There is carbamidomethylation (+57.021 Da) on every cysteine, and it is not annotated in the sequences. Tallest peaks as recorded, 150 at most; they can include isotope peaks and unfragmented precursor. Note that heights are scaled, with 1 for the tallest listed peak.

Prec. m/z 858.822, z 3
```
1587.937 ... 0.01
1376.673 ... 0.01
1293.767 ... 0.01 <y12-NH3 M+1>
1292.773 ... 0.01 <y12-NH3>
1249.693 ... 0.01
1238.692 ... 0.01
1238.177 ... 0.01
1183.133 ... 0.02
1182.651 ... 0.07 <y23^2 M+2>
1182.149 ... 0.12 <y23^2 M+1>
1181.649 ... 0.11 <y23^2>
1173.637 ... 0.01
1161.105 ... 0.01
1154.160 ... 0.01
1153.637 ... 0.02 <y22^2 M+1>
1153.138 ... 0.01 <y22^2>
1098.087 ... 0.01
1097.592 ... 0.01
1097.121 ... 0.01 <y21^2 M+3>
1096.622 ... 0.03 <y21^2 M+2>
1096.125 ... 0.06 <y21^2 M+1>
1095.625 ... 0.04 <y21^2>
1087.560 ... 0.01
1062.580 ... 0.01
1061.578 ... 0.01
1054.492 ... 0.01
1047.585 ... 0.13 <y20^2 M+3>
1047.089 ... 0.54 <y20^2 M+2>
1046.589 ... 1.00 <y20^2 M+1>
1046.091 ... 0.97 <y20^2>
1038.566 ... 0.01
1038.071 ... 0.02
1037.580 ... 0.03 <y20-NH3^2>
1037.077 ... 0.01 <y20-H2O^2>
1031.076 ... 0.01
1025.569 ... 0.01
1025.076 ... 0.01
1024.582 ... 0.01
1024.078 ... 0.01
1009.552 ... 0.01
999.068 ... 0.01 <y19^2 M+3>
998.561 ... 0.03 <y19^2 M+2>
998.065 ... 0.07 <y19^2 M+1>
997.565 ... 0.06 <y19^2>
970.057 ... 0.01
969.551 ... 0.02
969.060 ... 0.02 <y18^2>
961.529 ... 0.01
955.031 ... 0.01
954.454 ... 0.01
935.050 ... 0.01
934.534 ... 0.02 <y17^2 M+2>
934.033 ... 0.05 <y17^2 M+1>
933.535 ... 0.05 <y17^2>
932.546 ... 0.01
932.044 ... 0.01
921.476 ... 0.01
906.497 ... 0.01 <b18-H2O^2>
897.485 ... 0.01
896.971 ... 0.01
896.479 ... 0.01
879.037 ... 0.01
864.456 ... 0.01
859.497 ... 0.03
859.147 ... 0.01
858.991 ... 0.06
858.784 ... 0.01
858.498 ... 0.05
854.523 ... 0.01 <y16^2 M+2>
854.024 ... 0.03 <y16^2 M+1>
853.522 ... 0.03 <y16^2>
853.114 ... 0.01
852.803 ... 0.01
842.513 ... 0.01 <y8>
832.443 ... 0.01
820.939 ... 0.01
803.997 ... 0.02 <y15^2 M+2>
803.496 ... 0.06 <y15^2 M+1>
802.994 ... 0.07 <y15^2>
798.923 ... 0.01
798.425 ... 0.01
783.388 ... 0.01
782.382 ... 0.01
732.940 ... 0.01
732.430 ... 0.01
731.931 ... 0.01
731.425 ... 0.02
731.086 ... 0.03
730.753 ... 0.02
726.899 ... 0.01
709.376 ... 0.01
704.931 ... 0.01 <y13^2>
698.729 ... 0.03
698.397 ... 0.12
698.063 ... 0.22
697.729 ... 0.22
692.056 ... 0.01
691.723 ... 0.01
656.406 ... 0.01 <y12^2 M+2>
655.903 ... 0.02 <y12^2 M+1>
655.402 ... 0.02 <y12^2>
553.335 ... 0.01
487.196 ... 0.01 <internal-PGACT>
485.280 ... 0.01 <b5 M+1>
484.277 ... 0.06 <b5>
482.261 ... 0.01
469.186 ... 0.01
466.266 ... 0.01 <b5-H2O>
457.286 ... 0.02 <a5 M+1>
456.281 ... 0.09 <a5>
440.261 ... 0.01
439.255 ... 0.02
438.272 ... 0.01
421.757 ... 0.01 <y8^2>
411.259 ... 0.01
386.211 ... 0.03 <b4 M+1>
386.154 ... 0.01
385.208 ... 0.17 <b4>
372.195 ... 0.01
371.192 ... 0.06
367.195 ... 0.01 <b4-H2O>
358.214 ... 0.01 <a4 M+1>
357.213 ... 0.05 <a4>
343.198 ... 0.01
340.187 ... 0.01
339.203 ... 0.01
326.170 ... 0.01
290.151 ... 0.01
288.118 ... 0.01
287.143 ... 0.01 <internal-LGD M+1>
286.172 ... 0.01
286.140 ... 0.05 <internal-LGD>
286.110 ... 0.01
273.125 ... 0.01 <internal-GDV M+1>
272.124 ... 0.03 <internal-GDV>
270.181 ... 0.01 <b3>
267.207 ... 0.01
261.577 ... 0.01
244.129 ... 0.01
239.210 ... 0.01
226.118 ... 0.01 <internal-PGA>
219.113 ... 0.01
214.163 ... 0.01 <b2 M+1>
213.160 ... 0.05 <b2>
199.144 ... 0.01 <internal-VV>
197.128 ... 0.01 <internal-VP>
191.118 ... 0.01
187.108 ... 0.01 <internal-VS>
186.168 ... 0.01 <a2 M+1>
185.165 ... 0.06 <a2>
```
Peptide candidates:
1) VLGDVPGACTPVVPTRIPAIVSLSR (90%)
Modified residues: only the fixed ones
Chemical formula: C114H196N32O33S
Theoretical neutral mass: 2573.4363 Da
Cleavages seen: 12 of 24
From protein: Zinc finger HIT domain-containing protein 2 (ZNHIT2, Q9UHR6)
Protein positions: 180-204
Species: Homo sapiens
Precursor neutral mass: 2573.444 Da

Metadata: Organism(s): Homo sapiens. Sample conditions: run type: fraction series; material: cell lysate tryptic digest; method: 2D SCX-RP UHPLC-MS/MS, long gradients; fraction: SCX 500 mM salt step. Protease: trypsin. Fragmentation: HCD.